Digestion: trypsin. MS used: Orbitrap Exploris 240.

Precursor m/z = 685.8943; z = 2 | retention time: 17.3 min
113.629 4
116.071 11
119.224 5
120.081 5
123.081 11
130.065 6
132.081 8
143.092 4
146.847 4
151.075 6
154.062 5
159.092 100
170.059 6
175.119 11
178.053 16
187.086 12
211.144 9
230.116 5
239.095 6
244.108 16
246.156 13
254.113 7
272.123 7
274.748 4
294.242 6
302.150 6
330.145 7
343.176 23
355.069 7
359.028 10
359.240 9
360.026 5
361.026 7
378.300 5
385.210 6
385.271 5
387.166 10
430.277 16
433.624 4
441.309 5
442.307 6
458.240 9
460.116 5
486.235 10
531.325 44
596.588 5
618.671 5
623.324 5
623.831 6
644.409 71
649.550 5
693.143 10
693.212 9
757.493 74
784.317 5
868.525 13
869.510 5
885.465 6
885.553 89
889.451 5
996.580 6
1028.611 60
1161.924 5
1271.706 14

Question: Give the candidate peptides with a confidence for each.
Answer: VGWE[Methyl]QLLTAIAR 90%

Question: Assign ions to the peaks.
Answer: [(159.092, "imm W"), (175.119, "y1"), (244.108, "int GW"), (246.156, "y2"), (254.113, "int E[Methyl]Q-18"), (272.123, "int E[Methyl]Q"), (302.150, "int WE[Methyl]-28"), (330.145, "int WE[Methyl]"), (343.176, "b3"), (359.240, "y3"), (385.210, "int E[Methyl]QL"), (387.166, "int GWE[Methyl]"), (430.277, "y4"), (458.240, "a4"), (486.235, "b4"), (531.325, "y5"), (644.409, "y6"), (757.493, "y7"), (868.525, "y8-17"), (885.553, "y8"), (1028.611, "y9"), (1271.706, "y11")]

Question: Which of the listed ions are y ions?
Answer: y1, y2, y3, y4, y5, y6, y7, y8, y9 and y11.